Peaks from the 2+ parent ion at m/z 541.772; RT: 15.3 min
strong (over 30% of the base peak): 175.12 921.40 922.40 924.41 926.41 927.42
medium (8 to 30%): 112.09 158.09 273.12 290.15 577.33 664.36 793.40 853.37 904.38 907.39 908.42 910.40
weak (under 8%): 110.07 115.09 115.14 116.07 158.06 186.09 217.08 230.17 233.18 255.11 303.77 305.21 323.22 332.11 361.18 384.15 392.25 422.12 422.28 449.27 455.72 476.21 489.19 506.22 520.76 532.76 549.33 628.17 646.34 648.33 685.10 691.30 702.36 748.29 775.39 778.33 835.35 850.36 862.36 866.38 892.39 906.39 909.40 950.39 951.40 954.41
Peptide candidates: {"(+304.21)-SGQSEDR": "98%"}
PTMs: a TMTpro tag on the N-terminus; Elemental formula: C36[13C]7H72N12[15N]2O18; Monoisotopic mass: 1081.5325 Da; Backbone bonds with an ion: 6 of 6; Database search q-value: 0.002; Protein's organism: Homo sapiens; Observed mass: 1081.529 Da
Annotation: {"y1": 175.12, "y2": 290.15, "b3": 577.33, "y2-17": 273.12, "y1-17": 158.09, "b5": 793.40, "b6": 908.42, "immonium R-17": 112.09, "b4": 664.36, "b2": 449.27, "y6": 691.30, "b1": 392.25, "b5-18": 775.39, "intact tag": 305.21, "y4-17": 489.19, "parent-18^2+": 532.76, "b4-18": 646.34, "internal SED": 332.11, "y4": 506.22, "a3": 549.33}

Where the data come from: The material is from Homo sapiens. Proteolysis: trypsin. The spectra come from Orbitrap Exploris 480, and fragmentation was by HCD.